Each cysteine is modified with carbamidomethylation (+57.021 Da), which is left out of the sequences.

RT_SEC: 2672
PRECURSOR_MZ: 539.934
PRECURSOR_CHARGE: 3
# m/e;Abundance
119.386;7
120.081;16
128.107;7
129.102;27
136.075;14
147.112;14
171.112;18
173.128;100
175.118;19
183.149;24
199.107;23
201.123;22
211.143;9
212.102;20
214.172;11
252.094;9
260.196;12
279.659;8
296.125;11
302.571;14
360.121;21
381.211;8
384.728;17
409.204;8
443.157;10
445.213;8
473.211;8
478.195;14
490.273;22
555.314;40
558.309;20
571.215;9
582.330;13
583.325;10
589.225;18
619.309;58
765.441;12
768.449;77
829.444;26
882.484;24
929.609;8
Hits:
#1 SLPDM[Oxidation]TQPLPM[Oxidation]DIK - 0.90
PTMs: oxidation on M5 and oxidation on M11
Formula: C69H116N16O24S2
Calculated mass: 1616.7790 Da
Explained intensity: 41%
Bonds covered: 5 of 13
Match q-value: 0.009
Protein match: Nephrocystin 3-like N-terminal domain-containing protein (ASPBRDRAFT_162737, A0A1L9U5M6)
Location: 1416-1429
Species: Aspergillus brasiliensis
Measured neutral mass: 1616.780 Da
Residues the ladder does not order: S1-L2, P3-Q7, P8-L9, P10-D12
Peak assignments: 173.128 is a2, 619.309 is y5, 555.314 is y5-64, 129.102 is y1-18, 829.444 is y7, 201.123 is b2, 360.121 is internal PDM[Oxidation], 589.225 is internal PDM[Oxidation]TQ, 147.112 is y1, 260.196 is y2

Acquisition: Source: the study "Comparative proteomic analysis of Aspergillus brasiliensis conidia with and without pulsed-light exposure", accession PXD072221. The sample originates from Aspergillus brasiliensis CBS 101740. Conditions of this sample: strain: CBS 101740; material: conidia; treatment: untreated control; dose: 0 J/cm2. The sample was digested using trypsin. Instrument of acquisition: Q Exactive HF.